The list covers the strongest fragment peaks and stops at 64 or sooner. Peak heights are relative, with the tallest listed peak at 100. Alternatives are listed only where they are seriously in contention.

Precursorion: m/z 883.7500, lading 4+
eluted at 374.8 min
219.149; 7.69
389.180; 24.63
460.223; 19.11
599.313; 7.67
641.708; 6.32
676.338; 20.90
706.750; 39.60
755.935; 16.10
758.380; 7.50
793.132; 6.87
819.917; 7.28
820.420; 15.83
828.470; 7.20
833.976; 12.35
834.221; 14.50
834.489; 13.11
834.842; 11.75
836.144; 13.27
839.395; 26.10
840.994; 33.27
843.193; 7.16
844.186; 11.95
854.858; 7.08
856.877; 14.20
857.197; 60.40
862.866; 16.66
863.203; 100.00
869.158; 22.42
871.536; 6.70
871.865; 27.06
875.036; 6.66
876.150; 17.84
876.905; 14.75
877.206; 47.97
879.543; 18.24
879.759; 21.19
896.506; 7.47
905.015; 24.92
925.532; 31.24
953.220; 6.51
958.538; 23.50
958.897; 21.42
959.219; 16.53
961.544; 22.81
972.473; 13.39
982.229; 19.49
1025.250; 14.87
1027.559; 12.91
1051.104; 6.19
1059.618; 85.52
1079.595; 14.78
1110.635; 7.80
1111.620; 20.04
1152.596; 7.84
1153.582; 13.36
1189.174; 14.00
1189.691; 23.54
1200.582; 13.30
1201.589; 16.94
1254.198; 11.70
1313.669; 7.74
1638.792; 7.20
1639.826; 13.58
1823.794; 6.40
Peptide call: AGAPYQAVGLVQGTTPVLQGLNGAVFRPEVPLRR - 90%
Monoisotopic mass: 3530.9474 Da | Intensity explained: 35% | Observed mass: 3530.971 Da | Order not fixed by the main ion series: A1-A3, P4-Y5, G9-V11, G13-T14, P16-V17, G20-L21, N22-R34
Fragment ions: 389.180 = PYQ internal, 460.223 = b5+, 706.750 = y19+++, 755.935 = y13++, 758.380 = b8+, 793.132 = y22+++, 840.994 = y15++, 896.506 = y16-NH3++, 905.015 = y16++, 925.532 = y26+++, 958.538 = y27+++, 961.544 = y17++, 982.229 = y28+++, 1027.559 = b11+, 1051.104 = y19-NH3++, 1059.618 = y19++, 1111.620 = y31+++, 1189.174 = y22++, 1313.669 = b14+

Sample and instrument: The material is from Homo sapiens. Recorded for this sample: material: cell lysate tryptic digest; method: 1D RP UHPLC-MS/MS, 600 min gradient. Dissociation method: HCD.